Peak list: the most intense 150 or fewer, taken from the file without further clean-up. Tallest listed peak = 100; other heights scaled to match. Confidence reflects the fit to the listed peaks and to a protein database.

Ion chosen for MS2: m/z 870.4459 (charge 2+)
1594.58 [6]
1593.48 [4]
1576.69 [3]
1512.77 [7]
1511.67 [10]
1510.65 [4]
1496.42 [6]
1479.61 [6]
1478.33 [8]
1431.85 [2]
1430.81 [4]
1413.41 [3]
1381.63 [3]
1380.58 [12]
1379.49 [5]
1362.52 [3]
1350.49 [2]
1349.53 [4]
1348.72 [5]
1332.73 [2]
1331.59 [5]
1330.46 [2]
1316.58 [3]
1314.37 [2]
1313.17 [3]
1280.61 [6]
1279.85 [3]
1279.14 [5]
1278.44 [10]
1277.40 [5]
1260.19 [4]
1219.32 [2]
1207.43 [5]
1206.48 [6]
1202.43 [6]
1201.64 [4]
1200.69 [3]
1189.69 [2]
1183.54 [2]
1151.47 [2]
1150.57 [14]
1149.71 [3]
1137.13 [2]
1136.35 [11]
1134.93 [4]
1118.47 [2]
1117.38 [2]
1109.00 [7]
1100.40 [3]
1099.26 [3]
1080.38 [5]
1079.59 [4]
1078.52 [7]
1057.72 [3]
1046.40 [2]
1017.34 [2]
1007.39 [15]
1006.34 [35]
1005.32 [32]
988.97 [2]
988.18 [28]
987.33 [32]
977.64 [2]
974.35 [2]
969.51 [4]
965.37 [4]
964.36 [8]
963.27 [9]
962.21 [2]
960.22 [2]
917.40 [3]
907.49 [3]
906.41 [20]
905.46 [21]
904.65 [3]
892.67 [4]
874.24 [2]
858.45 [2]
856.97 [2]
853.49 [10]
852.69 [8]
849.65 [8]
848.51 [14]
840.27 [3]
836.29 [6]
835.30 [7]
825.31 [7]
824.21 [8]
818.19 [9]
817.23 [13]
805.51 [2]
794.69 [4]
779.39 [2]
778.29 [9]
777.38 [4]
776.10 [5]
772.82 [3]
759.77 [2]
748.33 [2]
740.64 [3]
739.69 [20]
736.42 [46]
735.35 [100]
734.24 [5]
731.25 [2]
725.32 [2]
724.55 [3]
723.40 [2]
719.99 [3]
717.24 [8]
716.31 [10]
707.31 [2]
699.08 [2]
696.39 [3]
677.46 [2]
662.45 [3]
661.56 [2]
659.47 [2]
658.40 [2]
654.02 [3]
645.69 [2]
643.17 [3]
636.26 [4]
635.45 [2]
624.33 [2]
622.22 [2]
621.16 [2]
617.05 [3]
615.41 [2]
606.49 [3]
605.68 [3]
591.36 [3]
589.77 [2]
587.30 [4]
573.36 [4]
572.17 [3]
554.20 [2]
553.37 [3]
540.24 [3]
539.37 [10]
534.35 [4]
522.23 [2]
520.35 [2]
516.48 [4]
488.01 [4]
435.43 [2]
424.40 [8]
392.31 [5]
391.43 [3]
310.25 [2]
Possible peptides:
1. VYSIAAETGLPVDNYK (secure)
PTMs: none
Molecular formula: C79H122N18O26
Theoretical neutral mass: 1738.8778 Da
Error: -0.3 ppm
Share of listed intensity explained: 44%
Bond coverage: 9 of 15
Identified fragments: 424.40 (y3), 539.37 (y4), 735.35 (y6), 848.51 (y7), 905.46 (y8), 1006.34 (y9), 739.69 (y14++), 534.35 (b5), 734.24 (b7), 835.30 (b8), 1005.32 (b10), 1201.64 (b12), 1316.58 (b13), 1430.81 (b14), 587.30 (b6-H2O), 716.31 (b7-H2O), 817.23 (b8-H2O), 987.33 (b10-H2O), 1183.54 (b12-H2O), 1576.69 (b15-NH3), 540.24 (y4 M+1), 736.42 (y6 M+1), 818.19 (b8-H2O M+1), 849.65 (y7 M+1), 1007.39 (y9 M+1), 1431.85 (b14 M+1)

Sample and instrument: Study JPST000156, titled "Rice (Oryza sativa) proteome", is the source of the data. The sample was prepared from Oryza sativa. Recorded for this sample: material: undifferentiated cultured cells; extract: tryptic digest. The proteins were cleaved with trypsin. Instrument used: LTQ Orbitrap. MS2 resolution: low (0.5 m/z tolerance).